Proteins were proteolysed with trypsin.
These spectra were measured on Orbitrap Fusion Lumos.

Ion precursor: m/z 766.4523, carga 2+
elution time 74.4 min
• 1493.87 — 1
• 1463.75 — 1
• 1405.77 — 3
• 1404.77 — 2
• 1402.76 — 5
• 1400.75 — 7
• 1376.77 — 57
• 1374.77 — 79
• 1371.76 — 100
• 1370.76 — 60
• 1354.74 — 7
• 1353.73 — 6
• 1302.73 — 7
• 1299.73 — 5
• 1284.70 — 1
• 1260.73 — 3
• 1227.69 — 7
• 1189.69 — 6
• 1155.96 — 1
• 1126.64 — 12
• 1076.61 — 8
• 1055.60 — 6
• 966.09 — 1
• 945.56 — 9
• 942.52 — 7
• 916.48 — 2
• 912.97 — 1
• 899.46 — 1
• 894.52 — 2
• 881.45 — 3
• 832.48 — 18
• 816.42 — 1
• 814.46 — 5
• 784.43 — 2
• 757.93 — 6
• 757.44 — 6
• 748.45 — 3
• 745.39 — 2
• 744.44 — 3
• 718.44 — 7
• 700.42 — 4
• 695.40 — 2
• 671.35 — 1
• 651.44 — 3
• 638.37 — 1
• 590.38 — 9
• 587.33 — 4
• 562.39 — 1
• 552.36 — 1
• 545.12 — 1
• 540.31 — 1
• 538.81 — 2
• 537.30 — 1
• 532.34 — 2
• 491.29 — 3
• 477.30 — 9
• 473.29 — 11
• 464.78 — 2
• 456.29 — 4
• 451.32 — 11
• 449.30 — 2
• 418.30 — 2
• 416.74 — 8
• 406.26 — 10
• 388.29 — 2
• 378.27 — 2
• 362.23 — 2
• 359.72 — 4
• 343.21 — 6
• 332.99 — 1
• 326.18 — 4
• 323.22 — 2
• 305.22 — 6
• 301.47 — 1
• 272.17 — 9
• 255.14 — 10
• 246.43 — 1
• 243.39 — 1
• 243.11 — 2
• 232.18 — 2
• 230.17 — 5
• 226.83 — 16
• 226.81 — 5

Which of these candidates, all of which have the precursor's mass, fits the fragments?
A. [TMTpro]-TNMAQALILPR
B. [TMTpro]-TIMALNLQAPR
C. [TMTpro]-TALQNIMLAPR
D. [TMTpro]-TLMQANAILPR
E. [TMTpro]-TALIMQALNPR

The answer is C, [TMTpro]-TALQNIMLAPR.

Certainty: 0.99
Assigned peaks:
255.14  y2-NH3
272.17  y2
305.22  whole tag
326.18  y3-NH3
343.21  y3
378.27  a1
406.26  b1
449.30  a2
456.29  y4
477.30  b2
562.39  a3
587.33  y5
590.38  b3
700.42  y6
718.44  b4
757.44  precursor-H2O++
757.93  precursor-NH3++
814.46  y7
832.48  b5
942.52  y8
945.56  b6
1055.60  y9
1076.61  b7
1126.64  y10
1189.69  b8
1260.73  b9